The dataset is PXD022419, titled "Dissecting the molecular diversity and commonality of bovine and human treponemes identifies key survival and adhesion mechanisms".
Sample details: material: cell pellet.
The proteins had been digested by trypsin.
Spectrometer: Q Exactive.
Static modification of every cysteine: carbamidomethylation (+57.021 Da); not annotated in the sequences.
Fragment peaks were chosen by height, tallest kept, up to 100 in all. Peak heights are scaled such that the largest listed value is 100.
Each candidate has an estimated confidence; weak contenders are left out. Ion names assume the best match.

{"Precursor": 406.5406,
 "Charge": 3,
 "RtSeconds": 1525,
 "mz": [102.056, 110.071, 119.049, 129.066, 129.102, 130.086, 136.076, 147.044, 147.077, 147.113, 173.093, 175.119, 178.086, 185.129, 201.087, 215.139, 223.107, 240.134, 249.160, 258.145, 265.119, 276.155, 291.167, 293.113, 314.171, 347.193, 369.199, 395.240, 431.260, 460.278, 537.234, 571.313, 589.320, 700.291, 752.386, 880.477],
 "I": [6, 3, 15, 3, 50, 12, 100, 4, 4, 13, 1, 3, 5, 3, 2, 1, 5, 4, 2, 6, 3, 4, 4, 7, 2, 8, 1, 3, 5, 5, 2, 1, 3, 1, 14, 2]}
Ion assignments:
  147.113 y1 +K
  276.155 y2 +E
  347.193 y3 +A
  460.278 y4 +L
  589.320 y5 +E
  752.386 y6 +Y
  880.477 y7 +K
  129.102 y1-H2O
  130.086 y1-NH3
  258.145 y2-H2O
  571.313 y5-H2O
  223.107 a2
  173.093 AE-CO internal
  185.129 LA internal
  201.087 AE internal
  265.119 YE-CO internal
  293.113 YE internal
  314.171 ELA internal
  102.056 Imm-E
  136.076 Imm-Y
Likeliest peptide: YSSKYELAEK
Certainty: 99%
Mods: none; Elemental formula: C55H84N12O19; Calculated monoisotopic mass: 1216.5976 Da; Explained intensity: 81%; Backbone bonds with an ion: 7 of 9; Neutral mass: 1216.600 Da; Order not shown by the fragments: Y1-S3